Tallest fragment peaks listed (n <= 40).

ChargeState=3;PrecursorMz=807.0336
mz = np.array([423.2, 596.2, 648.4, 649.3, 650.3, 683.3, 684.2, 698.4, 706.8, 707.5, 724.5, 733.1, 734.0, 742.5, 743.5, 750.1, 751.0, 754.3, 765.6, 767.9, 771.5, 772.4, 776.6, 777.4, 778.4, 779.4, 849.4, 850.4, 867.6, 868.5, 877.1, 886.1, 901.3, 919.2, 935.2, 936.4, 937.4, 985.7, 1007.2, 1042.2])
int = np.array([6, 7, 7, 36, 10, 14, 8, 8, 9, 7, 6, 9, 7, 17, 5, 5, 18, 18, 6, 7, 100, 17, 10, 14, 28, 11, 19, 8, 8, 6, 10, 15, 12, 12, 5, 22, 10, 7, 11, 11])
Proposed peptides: {"TATC[+57.0215]HSSSSPPIDAASAEPYGFR[+10.0083]": "fairly confident, 90%"}
Modifications: carbamidomethylation on C4 and a heavy SILAC label on R23
Intensity explained: 41%
Source protein: Microtubule-associated protein 1B (MAP1B, P46821)
Location: 1811-1833
Taxon: Homo sapiens
Order not shown by the fragments: T1-S9, P10-A14, P19-R23
Interpreted peaks: 649.3: y5; 650.3: y5 iso1; 706.8: b14++; 742.5: b15++; 751.0: y14++; 778.4: y6; 779.4: y6 iso1; 849.4: y7; 850.4: y7 iso1; 877.1: b18-H2O++; 886.1: b18++; 901.3: b9-H2O; 936.4: y8; 937.4: y8 iso1

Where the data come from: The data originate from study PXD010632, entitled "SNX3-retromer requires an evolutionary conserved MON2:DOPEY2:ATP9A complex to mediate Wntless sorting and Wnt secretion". The biological material was derived from Homo sapiens. Conditions of this sample: strain: RPE-1; material: cell lysate; extract: GFP nanotrap immunoprecipitation; silac channels: GFP (light), GFP-SNX3 (medium), GFP-SNX12 (heavy). Protease used: trypsin. The instrument in this experiment was LTQ Orbitrap Velos; ions were fragmented by CID. Low-resolution MS/MS; allow 0.5 m/z on fragment masses.